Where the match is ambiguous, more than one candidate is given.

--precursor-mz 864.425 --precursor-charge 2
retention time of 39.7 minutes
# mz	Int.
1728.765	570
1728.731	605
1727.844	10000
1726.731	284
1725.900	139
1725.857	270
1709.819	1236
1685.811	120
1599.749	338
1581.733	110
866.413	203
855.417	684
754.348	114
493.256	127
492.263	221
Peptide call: KPTDTNGFIFDGYPR - low, 60%; or something unlisted - low, 40%
Neutral mass: 1726.835 Da
Explained peaks:
p 1727.84
p-H2O++ 855.42
y14 1599.75
y4 492.26
y6 754.35
y14-H2O 1581.73

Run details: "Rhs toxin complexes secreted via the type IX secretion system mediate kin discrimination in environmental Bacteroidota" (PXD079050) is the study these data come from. The biological material was derived from Chryseobacterium nematophagum. Conditions of this sample: material: culture supernatant (secreted proteins); time: overnight culture; extract: TCA precipitation. Digestion was done with trypsin. The instrument was timsTOF HT.